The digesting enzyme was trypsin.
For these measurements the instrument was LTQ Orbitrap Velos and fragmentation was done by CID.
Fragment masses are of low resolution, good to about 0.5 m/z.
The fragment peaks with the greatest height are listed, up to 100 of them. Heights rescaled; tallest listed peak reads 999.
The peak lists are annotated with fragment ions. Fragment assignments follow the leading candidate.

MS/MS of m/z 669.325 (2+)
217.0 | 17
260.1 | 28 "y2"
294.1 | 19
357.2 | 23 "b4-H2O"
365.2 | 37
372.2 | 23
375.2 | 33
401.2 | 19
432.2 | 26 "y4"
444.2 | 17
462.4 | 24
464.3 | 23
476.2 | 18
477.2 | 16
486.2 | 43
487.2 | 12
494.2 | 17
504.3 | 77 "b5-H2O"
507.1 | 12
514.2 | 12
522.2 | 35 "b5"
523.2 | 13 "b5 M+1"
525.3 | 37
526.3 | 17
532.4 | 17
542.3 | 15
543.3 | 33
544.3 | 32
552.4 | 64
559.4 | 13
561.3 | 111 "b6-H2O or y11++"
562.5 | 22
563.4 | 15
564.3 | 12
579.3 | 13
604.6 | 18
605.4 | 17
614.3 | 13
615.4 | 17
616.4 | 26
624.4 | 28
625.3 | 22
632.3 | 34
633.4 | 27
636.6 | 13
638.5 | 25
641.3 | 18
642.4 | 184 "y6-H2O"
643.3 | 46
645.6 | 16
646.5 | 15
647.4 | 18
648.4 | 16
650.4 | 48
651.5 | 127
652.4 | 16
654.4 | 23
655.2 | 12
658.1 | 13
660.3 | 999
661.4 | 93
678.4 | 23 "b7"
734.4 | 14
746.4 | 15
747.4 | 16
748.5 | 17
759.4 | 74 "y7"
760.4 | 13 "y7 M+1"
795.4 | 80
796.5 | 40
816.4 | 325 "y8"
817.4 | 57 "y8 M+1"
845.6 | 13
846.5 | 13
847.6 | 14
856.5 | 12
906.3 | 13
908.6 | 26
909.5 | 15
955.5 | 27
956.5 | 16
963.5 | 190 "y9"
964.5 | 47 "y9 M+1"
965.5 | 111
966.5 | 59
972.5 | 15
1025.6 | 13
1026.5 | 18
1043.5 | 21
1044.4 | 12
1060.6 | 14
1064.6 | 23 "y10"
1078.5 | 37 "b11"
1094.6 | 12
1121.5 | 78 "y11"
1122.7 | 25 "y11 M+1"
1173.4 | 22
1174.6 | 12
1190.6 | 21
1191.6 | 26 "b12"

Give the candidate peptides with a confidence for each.
SEGTFGVPMGDLK
Confidence: 99%

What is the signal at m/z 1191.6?
Identity of m/z 1191.6: b12 - the first 12 residues (SEGTFGVPMGDL), charge 1+.

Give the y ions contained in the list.
y2, y4, y7, y8, y9, y10 and y11.